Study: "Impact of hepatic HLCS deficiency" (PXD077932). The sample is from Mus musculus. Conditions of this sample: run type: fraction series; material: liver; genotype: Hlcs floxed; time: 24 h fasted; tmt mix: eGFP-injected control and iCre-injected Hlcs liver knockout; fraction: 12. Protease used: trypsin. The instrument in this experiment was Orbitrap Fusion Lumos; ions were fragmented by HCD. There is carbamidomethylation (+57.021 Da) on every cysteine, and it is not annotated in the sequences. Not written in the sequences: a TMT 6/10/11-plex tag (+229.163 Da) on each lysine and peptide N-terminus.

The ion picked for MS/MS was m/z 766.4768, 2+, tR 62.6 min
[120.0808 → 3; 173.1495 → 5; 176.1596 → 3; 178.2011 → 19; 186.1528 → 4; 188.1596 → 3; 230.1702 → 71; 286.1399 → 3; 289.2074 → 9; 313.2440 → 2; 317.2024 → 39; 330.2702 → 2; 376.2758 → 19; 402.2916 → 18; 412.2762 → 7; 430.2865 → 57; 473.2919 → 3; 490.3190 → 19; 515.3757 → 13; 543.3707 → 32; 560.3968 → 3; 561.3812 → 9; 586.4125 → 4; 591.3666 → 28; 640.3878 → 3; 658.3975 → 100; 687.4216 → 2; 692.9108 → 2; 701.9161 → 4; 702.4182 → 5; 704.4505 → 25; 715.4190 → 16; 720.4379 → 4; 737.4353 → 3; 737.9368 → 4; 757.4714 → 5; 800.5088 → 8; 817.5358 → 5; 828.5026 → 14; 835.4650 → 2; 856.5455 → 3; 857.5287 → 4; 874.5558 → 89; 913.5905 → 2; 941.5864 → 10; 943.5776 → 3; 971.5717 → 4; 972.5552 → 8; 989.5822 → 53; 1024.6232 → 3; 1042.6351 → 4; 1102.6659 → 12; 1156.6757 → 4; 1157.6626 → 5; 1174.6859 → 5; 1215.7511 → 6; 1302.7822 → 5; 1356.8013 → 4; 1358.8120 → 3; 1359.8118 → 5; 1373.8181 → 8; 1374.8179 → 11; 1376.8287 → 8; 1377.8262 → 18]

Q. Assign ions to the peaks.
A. 230.1702 -> cleaved tag, 286.1399 -> int(IN(deam)G), 289.2074 -> a1, 317.2024 -> b1, 376.2758 -> y1, 402.2916 -> a2, 412.2762 -> b2-H2O, 430.2865 -> b2, 473.2919 -> y2-NH3, 490.3190 -> y2, 515.3757 -> a3, 543.3707 -> b3, 591.3666 -> y3, 640.3878 -> b4-H2O, 658.3975 -> b4, 687.4216 -> y4-NH3, 704.4505 -> y4, 715.4190 -> b5, 757.4714 -> prec-H2O^2, 800.5088 -> y5-NH3, 817.5358 -> y5, 828.5026 -> b6, 856.5455 -> y6-H2O, 857.5287 -> y6-NH3, 874.5558 -> y6, 913.5905 -> a7, 941.5864 -> b7, 971.5717 -> y7-H2O, 972.5552 -> y7-NH3, 989.5822 -> y7, 1024.6232 -> b8-H2O, 1042.6351 -> b8, 1102.6659 -> y8, 1156.6757 -> b9, 1215.7511 -> y9

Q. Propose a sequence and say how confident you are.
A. SLIN(deam)GILTNK (99%)

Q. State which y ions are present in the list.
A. y1, y2, y3, y4, y5, y6, y7, y8 and y9.

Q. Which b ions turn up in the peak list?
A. b1, b2, b3, b4, b5, b6, b7, b8 and b9.

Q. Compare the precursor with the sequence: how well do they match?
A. Compared with the calculated m/z (766.4766), the error amounts to +0.2 ppm.